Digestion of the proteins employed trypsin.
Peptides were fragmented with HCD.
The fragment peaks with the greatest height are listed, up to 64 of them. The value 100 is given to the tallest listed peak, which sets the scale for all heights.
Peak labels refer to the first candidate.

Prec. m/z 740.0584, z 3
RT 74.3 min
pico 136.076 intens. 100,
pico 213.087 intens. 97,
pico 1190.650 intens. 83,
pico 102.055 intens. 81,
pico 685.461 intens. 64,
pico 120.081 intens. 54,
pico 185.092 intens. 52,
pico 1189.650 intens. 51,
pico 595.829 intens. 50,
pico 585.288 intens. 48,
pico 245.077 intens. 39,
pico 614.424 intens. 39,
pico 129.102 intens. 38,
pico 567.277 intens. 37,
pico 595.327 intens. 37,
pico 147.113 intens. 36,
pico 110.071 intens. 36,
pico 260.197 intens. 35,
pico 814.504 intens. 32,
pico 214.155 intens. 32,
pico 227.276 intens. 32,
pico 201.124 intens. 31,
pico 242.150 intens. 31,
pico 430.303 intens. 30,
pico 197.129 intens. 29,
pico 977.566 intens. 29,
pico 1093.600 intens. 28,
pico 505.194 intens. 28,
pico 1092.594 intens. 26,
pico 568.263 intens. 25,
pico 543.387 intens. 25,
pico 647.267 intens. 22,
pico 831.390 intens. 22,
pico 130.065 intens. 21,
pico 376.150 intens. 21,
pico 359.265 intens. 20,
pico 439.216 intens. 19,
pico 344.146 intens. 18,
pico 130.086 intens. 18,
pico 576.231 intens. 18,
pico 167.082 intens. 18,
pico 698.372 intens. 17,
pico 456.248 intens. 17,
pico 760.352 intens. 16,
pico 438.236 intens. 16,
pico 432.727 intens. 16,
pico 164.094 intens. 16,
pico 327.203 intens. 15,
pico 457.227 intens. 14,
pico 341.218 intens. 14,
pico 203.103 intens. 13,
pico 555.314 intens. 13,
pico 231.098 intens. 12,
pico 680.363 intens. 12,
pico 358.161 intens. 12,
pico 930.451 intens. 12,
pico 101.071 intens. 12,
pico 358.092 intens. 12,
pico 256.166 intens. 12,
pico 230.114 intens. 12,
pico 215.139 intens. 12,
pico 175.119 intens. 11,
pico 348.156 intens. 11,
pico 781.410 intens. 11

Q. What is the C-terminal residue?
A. The residue is lysine (K).

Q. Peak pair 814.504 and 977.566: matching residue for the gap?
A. The observed gap, 163.062, agrees with the residue mass of tyrosine (Y), 163.063.

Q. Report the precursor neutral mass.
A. With 1.00728 as the proton mass, (m/z − 1.00728) × 3 = 2217.153 Da.

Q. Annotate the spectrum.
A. a1+ (101.07), immonium E (102.06), y1-H2O+ (129.10), y1-NH3+ (130.09), immonium Y (136.08), y1+ (147.11), internal PD-CO (185.09), internal IT-H2O (197.13), internal TT (203.10), internal PD (213.09), a2+ (214.16), internal IT (215.14), internal TE (231.10), b2+ (242.15), internal DE (245.08), internal AAL (256.17), y2+ (260.20), internal AALA (327.20), b3+ (341.22), internal VDE (344.15), internal DEI (358.16), y3+ (359.27), internal PDY (376.15), y4+ (430.30), b4-H2O+ (438.24), b4-NH3+ (439.22), b4+ (456.25), internal LVDE (457.23), internal EPDY (505.19), y5+ (543.39), b5-H2O+ (567.28), b5-NH3+ (568.26), internal PDYEA (576.23), b5+ (585.29), y11++ (595.33), y11++ iso1 (595.83), y6+ (614.42), internal PDYEAA (647.27), b6-H2O+ (680.36), y7+ (685.46), b6+ (698.37), b7-H2O+ (781.41), y8+ (814.50), y9+ (977.57), y10+ (1092.59), y10+ iso1 (1093.60), y11+ (1189.65)

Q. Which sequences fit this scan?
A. QLVDEITTEPDYEAALAVLK (confidence 99%)

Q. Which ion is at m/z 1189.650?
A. m/z 1189.650 is labelled y11+, which refers to the last 11 residues (PDYEAALAVLK), charge 1+.